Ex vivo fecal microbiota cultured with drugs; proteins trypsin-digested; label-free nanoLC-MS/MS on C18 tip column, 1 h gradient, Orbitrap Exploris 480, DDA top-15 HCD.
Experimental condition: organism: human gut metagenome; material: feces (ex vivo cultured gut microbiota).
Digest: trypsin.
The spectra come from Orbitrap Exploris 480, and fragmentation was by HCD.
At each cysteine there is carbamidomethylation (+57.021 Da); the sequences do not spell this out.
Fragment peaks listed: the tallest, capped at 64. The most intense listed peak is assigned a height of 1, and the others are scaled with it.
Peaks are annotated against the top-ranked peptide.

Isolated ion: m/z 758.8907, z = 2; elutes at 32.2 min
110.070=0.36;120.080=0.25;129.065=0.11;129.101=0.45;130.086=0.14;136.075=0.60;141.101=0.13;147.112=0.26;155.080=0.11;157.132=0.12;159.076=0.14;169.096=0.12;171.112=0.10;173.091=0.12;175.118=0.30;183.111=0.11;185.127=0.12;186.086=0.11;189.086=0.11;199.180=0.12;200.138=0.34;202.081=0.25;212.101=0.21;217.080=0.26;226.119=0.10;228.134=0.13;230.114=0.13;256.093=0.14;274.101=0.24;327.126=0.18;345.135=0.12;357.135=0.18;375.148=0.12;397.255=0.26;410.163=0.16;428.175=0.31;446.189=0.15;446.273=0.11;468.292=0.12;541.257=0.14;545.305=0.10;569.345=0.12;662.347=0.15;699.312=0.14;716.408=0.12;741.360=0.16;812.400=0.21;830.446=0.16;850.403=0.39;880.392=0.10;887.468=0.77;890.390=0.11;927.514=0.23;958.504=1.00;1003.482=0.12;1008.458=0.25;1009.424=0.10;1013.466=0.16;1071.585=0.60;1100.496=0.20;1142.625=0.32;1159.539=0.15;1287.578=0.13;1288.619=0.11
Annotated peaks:
y(9)	958.504
y(8)	887.468
y(10)	1071.585
y(1)-H2O	129.101
imm H	110.070
y(11)	1142.625
b(5)-H2O	428.175
y(1)	147.112
b(2)	217.080
y(3)	397.255
imm F	120.080
b(3)	274.101
internal-GTA-H2O	212.101
b(4)-H2O	357.135
y(7)	830.446
b(5)	446.189
internal-GT	159.076
b(6)-H2O	541.257
y(1)-NH3	130.086
b(3)-H2O	256.093
internal-GTA	230.114
b(4)	375.148
y(6)	716.408
internal-TA	173.091
internal-AL-CO	157.132
y(4)	468.292
internal-DGTA	345.135
internal-AL	185.127
a(2)	189.086
internal-TA-H2O	155.080
internal-AG	129.065
Proposed peptides:
1) TDGTALAGNFTAHLK, firm, 99%
Monoisotopic mass: 1515.7682 Da
Explained intensity: 57%
Bond coverage: 11 of 14
Measured neutral mass: 1515.767 Da
Looks chimeric with: TLHPDNMAAGPASYGMTDTLGR (3+, m/z 759.35): y(1) 175.118, y(4) 446.273, y(6) 662.347, y(8) 850.403, b(8) 880.392, y(9) 1013.466, y(10) 1100.496